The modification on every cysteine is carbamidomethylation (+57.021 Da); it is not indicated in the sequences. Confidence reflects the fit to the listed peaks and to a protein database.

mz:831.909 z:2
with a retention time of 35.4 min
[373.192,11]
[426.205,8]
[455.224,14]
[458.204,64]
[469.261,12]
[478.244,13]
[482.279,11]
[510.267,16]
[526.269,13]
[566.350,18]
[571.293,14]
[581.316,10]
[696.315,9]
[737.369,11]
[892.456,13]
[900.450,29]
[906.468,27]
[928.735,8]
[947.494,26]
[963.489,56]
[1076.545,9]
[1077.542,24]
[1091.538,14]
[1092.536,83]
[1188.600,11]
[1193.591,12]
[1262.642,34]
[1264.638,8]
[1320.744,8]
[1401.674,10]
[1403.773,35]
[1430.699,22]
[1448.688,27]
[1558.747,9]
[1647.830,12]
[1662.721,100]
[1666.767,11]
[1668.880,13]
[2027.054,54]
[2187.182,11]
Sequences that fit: unassigned

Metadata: Origin (species): Homo sapiens. The digesting enzyme was trypsin. These spectra were measured on maXis.